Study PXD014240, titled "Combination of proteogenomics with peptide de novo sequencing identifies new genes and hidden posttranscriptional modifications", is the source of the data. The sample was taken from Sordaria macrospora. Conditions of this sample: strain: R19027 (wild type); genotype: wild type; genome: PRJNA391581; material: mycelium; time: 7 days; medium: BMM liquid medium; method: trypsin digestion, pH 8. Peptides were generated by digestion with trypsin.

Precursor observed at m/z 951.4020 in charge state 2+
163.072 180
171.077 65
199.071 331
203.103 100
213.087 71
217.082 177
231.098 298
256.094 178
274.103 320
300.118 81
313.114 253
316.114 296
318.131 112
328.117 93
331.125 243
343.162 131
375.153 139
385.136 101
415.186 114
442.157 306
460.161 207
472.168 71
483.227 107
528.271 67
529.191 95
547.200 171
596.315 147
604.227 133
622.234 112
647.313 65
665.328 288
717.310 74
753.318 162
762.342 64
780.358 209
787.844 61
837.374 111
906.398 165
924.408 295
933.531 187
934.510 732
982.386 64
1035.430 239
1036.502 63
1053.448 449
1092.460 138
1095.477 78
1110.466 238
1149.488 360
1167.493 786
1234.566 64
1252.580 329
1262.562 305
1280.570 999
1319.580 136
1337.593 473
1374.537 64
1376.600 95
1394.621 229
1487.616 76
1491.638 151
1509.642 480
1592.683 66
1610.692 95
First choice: EDAVLHDGSEGGLGGDTESG
Match confidence: 0.99
Chemical formula: C75H116N22O36
Monoisotopic mass: 1900.7923 Da
Mass error: -1.5 ppm
Cleavages seen: 16 of 19
Species: Sordaria macrospora
Precursor neutral mass: 1900.789 Da
Order not shown by the fragments: E1-A3, S19-G20
Fragment ions: 163.072 y2; 203.103 int TE-28; 213.087 int TE-18; 217.082 a2; 231.098 int TE; 274.103 y3-18; 300.118 int TES-18; 316.114 b3; 318.131 int TES; 331.125 int GSEG; 343.162 int LGGD; 375.153 y4-18; 415.186 b4; 528.271 b5; 547.200 y6-18; 604.227 y7-18; 622.234 y7; 647.313 b6-18; 665.328 b6; 717.310 y8-18; 762.342 b7-18; 780.358 b7; 837.374 b8; 906.398 b9-18; 924.408 b9; 1035.430 b10-18; 1053.448 b10; 1092.460 b11-18; 1110.466 b11; 1149.488 b12-18; 1167.493 b12; 1252.580 a13; 1262.562 b13-18; 1280.570 b13; 1319.580 b14-18; 1337.593 b14; 1374.537 y15; 1376.600 b15-18; 1394.621 b15; 1487.616 y16; 1491.638 b16-18; 1509.642 b16; 1592.683 b17-18; 1610.692 b17